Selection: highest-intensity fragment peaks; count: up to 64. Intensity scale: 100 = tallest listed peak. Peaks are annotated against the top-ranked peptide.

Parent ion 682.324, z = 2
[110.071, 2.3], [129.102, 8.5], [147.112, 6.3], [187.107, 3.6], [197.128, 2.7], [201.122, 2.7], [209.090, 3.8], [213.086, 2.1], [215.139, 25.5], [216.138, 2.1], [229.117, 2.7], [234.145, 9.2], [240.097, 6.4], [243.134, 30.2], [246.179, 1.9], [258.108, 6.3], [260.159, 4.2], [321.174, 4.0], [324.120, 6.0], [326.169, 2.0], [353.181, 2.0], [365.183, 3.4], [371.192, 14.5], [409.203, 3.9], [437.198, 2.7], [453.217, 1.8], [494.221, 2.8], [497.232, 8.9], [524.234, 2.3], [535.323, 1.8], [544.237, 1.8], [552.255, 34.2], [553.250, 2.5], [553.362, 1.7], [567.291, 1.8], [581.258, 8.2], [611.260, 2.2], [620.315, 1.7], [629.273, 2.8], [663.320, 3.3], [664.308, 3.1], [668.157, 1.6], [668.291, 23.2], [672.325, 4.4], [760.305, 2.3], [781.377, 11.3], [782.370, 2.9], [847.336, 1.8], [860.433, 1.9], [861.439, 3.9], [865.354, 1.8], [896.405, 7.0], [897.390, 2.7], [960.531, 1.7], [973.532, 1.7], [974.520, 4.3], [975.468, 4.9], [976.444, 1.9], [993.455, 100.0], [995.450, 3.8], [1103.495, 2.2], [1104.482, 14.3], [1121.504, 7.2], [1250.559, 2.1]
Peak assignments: y_1 +K at 147.112, y_2 +S at 234.145, y_3 +M at 365.183, y_4 +E at 494.221, y_5 +S at 581.258, y_6 +S at 668.291, y_7 +L at 781.377, y_8 +D at 896.405, y_9 +P at 993.455, y_9^2 at 497.232, y_10 +Q at 1121.504, y_11 +E at 1250.559, b_2 +LE at 243.134, b_3 +Q at 371.192, y_1-18 at 129.102, y_2-18 at 216.138, y_10-18 at 1103.495, y_10-17 at 1104.482, y_10-18^2 at 552.255, b_3-18 at 353.181, a_2 at 215.139, LS internal at 201.122, PD internal at 213.086, DL internal at 229.117, EQ-18 internal at 240.097, EQ internal at 258.108, PDL internal at 326.169, PDLSSE internal at 629.273
Peptide candidates:
  LEQPDLSSEMSK (prob. 99%)
Modifications: none
Chemical formula: C56H94N14O23S
Theoretical neutral mass: 1362.6337 Da
Explained intensity: 78%
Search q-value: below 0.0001

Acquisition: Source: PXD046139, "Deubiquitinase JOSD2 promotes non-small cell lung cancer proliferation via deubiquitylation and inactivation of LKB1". The biological material was derived from Homo sapiens. Conditions of this sample: material: cell lysate affinity pull-down. Digested with trypsin. The mass spectrometer used was Q Exactive Plus, with HCD as the fragmentation method.